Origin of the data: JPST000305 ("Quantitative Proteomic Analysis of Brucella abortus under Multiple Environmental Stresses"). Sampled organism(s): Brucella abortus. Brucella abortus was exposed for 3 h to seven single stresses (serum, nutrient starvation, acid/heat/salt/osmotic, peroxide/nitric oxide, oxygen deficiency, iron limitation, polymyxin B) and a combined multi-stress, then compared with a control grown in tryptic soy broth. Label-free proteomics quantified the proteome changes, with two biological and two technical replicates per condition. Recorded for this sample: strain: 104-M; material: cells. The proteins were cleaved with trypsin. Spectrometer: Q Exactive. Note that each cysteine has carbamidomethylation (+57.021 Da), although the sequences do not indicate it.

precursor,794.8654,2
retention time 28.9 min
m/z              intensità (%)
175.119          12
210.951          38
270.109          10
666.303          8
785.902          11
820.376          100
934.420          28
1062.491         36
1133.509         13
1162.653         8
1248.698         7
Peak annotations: 175.119 = y1, 666.303 = y5, 820.376 = y7, 934.420 = y8, 1062.491 = y10, 1133.509 = y11, 270.109 = int(GPD)
Best candidate: VGPDSAGANPGPACYR 90%
Mods: only the fixed ones
Theoretical neutral mass: 1587.7100 Da
Precursor error: +3.9 ppm
Matched intensity: 76%
Bonds covered: 6 of 15
Protein match: Hydantoinase/oxoprolinase family protein (BruAb2_0548, Q578G9)
Species: Brucella abortus
Residues whose order the peaks leave open: V1-S5, G7-A8, P10-G11, P12-Y15